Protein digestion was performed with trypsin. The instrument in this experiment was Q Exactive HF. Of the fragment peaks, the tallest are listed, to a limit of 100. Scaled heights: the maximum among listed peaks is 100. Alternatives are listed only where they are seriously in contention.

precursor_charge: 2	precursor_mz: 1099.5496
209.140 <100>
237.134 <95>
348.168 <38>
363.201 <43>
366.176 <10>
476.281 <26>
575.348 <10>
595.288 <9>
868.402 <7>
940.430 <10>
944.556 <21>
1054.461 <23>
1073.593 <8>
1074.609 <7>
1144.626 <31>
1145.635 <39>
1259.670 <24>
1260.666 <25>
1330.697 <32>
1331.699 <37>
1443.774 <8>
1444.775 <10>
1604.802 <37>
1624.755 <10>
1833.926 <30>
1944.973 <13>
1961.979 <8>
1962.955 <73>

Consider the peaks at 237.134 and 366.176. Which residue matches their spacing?
Here the gap is 129.042, a match for glutamate (E) with its residue mass of 129.043.

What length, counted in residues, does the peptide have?
Residue count: 20.

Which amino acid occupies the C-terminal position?
R, that is, arginine.

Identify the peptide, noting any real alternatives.
1. HVETQC(cam)LADAEGNVVVISTR (0.99)

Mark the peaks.
209.14 = a2+; 237.13 = b2+; 348.17 = b3-H2O+; 363.20 = y3+; 366.18 = b3+; 476.28 = y4+; 575.35 = y5+; 595.29 = b5+; 868.40 = b7+; 944.56 = y9+; 1054.46 = b9+; 1073.59 = y10+; 1144.63 = y11+; 1145.64 = y11+ M+1; 1259.67 = y12+; 1260.67 = y12+ M+1; 1330.70 = y13+; 1331.70 = y13+ M+1; 1443.77 = y14+; 1444.78 = y14+ M+1; 1961.98 = y18+